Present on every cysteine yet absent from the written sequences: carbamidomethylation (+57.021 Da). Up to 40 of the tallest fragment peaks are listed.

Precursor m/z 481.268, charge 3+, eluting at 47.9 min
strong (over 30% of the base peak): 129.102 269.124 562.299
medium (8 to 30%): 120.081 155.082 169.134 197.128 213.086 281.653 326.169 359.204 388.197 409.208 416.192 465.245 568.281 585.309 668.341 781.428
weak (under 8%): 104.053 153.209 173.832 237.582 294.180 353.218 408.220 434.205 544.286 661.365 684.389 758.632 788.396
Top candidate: MKPVPDLVPGNFK
Certainty: secure, 99%
Chemical formula: C67H108N16O17S
Calculated monoisotopic mass: 1440.7799 Da
Intensity explained: 82%
Backbone bonds with an ion: 6 of 12
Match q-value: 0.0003
Source protein: Fibrinogen alpha chain (FGA, P02671)
Location: 226-238
Organism: Homo sapiens
Measured neutral mass: 1440.782 Da
Stretches of unproven order: M1-D6, F12-K13
Fragment matches: [(294.18, "y2"), (408.22, "y3"), (465.25, "y4"), (562.30, "y5"), (281.65, "y5^2"), (661.37, "y6"), (668.34, "b6"), (781.43, "b7"), (129.10, "y1-H2O"), (155.08, "internal-PG"), (169.13, "internal-PV-CO"), (197.13, "internal-PV"), (213.09, "internal-PD"), (269.12, "internal-PGN"), (326.17, "internal-PDL"), (409.21, "internal-PVPD"), (416.19, "internal-PGNF"), (104.05, "imm(M)"), (120.08, "imm(F)")]

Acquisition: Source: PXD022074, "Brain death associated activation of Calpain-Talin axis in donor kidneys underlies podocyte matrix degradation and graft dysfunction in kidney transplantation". Sample from Homo sapiens. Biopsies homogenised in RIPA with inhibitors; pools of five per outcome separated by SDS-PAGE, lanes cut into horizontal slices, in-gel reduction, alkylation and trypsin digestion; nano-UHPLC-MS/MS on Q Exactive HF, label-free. The sample: run type: fraction series; material: kidney cortex biopsy, pooled; fraction: gel slice 10. Protease: trypsin. Instrument: Q Exactive HF.